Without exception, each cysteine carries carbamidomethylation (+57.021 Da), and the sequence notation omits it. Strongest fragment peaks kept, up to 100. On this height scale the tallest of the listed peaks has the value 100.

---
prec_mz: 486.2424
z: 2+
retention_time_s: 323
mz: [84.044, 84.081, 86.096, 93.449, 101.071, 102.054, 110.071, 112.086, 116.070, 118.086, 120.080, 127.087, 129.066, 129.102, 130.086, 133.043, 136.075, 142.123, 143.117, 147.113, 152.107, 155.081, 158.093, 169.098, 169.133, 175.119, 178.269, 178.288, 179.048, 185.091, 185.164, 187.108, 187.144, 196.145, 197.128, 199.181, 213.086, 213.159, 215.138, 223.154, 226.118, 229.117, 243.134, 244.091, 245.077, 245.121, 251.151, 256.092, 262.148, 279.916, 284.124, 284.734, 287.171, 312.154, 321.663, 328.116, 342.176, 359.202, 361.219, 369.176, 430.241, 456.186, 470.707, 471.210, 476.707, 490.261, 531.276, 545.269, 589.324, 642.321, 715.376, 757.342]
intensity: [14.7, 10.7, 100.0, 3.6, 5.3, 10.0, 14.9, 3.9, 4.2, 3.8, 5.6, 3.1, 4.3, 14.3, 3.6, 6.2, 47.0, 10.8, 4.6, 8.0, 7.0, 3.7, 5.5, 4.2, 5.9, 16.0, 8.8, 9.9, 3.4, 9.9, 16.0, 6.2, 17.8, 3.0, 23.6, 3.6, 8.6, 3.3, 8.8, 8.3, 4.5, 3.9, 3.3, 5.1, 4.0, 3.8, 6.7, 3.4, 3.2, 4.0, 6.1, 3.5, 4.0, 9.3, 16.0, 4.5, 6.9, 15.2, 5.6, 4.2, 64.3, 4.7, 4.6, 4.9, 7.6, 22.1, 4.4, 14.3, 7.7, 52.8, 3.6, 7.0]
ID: LTDPDAPSR [very high]
PTMs: none
Precursor mass error: -1.8 ppm
Share of listed intensity explained: 52%
Bond coverage: 7 of 8
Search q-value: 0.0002
Species: Homo sapiens
Precursor neutral mass: 970.470 Da
Termini: one end was not made by the enzyme
Order not shown by the fragments: L1-T2
Peak labels: {"86.096": "imm. L/I", "112.086": "imm. R-NH3", "158.093": "y1-NH3", "169.098": "internal AP", "175.119": "y1", "185.091": "internal PS", "187.144": "a2", "197.128": "b2-H2O", "213.086": "internal DP", "215.138": "b2", "245.121": "y2-NH3", "262.148": "y2", "284.124": "internal PDA", "312.154": "b3-H2O", "321.663": "y6 2+", "328.116": "internal DPD", "342.176": "y3-NH3", "359.202": "y3", "430.241": "y4", "545.269": "y5", "642.321": "y6", "757.342": "y7"}

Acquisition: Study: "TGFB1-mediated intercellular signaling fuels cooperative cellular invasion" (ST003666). In terms of species, the sample is from Homo sapiens. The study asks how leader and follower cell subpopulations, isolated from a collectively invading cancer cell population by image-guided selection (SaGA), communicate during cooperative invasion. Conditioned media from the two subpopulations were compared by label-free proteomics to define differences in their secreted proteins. Sample conditions: material: conditioned medium; strain: follower subpopulation. Enzymatic digestion was performed using trypsin. Setup: Thermo Orbitrap Fusion Lumos Tribrid, HCD.